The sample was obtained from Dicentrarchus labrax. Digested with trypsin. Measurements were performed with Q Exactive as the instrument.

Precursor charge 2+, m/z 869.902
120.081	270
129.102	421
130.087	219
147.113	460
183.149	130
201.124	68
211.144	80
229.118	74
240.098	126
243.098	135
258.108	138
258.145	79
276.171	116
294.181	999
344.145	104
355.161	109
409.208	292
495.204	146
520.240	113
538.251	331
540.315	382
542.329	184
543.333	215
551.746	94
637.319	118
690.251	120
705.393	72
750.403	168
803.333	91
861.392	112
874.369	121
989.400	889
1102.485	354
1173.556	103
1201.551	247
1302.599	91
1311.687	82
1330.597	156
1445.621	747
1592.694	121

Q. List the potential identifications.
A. C[+57.0215]ERDELADLVEDFK, confident

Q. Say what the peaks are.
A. 120.081 imm F, 129.102 y1-H2O, 130.087 y1-NH3, 147.113 y1, 201.124 internal-DL-CO, 229.118 internal-DL, 276.171 y2-H2O, 294.181 y2, 344.145 internal-VED, 409.208 y3, 495.204 b8++, 520.240 y4-H2O, 538.251 y4, 551.746 b9++, 637.319 y5, 690.251 b5, 750.403 y6, 803.333 b6, 861.392 precursor-NH3++, 874.369 b7, 989.400 b8, 1102.485 b9, 1173.556 a10, 1201.551 b10, 1302.599 a11, 1330.597 b11, 1445.621 b12, 1592.694 b13

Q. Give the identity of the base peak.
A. Identity of m/z 294.181: y2 - the last 2 residues (FK), charge 1+.

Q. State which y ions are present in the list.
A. y1, y2, y3, y4, y5 and y6.

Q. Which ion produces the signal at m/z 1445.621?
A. The peak at m/z 1445.621 comes from b12, that is, the first 12 residues (CERDELADLVED), charge 1+.